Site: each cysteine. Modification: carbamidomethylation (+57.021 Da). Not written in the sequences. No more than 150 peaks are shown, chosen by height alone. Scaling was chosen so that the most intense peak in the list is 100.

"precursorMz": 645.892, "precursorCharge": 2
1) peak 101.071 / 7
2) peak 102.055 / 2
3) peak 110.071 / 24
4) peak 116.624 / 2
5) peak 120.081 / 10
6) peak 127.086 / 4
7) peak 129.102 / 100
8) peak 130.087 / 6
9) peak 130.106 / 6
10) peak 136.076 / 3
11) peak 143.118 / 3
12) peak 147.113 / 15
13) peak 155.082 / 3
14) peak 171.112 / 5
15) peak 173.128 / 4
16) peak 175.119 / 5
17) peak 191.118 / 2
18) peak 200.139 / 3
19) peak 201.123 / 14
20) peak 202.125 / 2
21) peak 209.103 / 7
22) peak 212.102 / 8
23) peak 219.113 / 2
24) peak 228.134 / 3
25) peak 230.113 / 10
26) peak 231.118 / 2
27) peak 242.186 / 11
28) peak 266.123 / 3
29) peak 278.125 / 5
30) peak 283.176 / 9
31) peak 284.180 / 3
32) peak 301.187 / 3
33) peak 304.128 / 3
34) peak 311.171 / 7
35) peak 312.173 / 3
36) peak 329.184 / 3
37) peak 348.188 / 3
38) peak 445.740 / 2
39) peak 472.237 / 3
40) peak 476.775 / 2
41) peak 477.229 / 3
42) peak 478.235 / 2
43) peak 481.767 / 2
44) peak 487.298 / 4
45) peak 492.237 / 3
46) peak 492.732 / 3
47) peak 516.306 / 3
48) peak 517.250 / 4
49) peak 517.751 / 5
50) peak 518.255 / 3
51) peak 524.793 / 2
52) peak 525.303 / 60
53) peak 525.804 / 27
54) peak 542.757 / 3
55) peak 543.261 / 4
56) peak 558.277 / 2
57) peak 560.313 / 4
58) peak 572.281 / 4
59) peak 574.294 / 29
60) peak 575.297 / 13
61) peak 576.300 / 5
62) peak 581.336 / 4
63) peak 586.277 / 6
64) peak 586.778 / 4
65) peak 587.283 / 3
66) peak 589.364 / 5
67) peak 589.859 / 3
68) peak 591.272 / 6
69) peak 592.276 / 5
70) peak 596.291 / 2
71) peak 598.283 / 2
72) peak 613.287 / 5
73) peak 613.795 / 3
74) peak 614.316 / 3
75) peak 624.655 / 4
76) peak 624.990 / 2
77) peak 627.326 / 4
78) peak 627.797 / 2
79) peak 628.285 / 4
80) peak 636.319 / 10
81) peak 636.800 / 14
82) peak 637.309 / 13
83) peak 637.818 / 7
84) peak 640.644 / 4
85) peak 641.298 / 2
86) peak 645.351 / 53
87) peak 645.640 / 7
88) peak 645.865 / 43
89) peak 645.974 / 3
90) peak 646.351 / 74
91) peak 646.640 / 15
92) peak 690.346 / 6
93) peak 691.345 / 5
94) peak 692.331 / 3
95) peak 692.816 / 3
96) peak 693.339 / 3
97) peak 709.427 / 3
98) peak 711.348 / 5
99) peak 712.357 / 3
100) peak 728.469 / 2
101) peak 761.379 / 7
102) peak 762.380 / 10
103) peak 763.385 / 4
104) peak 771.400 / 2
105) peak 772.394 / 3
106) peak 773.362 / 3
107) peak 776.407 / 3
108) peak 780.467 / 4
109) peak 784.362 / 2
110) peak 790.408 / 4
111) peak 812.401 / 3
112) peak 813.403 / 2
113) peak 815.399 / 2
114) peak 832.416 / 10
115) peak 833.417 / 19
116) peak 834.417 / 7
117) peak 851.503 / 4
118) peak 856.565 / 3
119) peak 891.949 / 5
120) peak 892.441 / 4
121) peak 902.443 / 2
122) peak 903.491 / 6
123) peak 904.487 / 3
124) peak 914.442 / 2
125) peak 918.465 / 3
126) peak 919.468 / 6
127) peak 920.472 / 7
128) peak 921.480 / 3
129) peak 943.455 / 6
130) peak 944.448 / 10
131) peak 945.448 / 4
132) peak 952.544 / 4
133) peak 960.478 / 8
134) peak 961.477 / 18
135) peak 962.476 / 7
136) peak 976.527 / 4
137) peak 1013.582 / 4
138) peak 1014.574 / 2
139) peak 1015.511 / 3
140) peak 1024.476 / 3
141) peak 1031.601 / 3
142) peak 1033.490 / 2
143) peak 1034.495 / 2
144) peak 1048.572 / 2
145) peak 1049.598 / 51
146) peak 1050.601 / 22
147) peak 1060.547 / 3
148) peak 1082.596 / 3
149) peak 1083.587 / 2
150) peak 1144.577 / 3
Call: LKPTAAKGTYIK
Confidence: 0.99
PTMs: none; Calculated mass: 1289.7707 Da; Cleavages seen: 9 of 11; Neutral mass: 1289.769 Da; Stretches of unproven order: G8-Y10
Labelled peaks:
129.102: y1-H2O
130.087: y1-NH3
130.106: y1-H2O iso1
136.076: immonium Y
147.113: y1
242.186: b2
283.176: b6-NH3++
476.775: y9++
516.306: b10++
525.303: y10++
525.804: y10++ iso1
581.336: y5
589.364: y11++
709.427: y6
780.467: y7
851.503: y8
952.544: y9
1013.582: b10-H2O
1031.601: b10
1049.598: y10
1050.601: y10 iso1
Likely co-fragmented peptide: AGTVQAAVNESNK/2 at m/z 644.83, with b3 230.113, b4 329.184, y3 348.188, y4 477.229, y5 591.272, y6 690.346, y7 761.379, y8 832.416, y9 960.478

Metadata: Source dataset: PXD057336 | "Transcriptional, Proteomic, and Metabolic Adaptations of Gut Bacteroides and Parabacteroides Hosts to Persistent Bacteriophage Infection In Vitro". The digestion used trypsin. Spectra from Orbitrap Exploris 480, fragmentation method HCD.